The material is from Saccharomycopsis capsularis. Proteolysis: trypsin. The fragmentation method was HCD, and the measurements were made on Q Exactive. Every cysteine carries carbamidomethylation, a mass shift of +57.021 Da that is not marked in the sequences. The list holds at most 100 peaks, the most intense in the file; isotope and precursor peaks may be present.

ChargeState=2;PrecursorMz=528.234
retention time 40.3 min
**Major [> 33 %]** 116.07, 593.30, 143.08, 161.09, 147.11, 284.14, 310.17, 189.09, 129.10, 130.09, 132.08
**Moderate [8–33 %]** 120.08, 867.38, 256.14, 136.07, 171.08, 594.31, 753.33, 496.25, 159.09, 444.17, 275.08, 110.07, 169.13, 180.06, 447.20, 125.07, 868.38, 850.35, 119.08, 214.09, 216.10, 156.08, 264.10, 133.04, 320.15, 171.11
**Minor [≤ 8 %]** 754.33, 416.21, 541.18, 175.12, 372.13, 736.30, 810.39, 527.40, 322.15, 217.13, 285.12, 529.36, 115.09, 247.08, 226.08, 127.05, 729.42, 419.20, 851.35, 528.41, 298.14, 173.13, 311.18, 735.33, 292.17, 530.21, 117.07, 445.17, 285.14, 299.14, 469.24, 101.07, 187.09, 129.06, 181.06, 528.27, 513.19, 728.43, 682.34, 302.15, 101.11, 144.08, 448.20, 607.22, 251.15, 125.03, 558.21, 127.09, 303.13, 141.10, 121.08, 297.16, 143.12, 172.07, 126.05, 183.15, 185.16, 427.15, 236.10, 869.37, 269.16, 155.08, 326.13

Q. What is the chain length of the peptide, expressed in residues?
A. 8 residues.

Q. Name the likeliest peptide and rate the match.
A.
1. STNCPWYK | 99%

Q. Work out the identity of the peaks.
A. Imm-K at 101.11 | y1-H2O+ at 129.10 | y1-NH3+ at 130.09 | Imm-C(cam) at 133.04 | Imm-Y at 136.07 | y1+ at 147.11 | Imm-W at 159.09 | a2+ at 161.09 | b2-H2O+ at 171.08 | b2+ at 189.09 | internal TN at 216.10 | internal NC-CO at 247.08 | internal PW-CO at 256.14 | internal NC at 275.08 | internal PW at 284.14 | b3-H2O+ at 285.12 | internal PW 13C at 285.14 | y2-H2O+ at 292.17 | y4++ at 297.16 | b3+ at 303.13 | y2+ at 310.17 | y2+ 13C at 311.18 | internal NCP at 372.13 | internal CPW at 444.17 | internal CPW 13C at 445.17 | internal PWY at 447.20 | internal PWY 13C at 448.20 | y3+ at 496.25 | internal NCPW at 558.21 | y4+ at 593.30 | y4+ 13C at 594.31 | y5-NH3+ at 736.30 | y5+ at 753.33 | y5+ 13C at 754.33 | y6-NH3+ at 850.35 | y6-NH3+ 13C at 851.35 | y6+ at 867.38 | y6+ 13C at 868.38 | y6+ 13C2 at 869.37

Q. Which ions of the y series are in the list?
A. y1, y2, y3, y4, y5 and y6.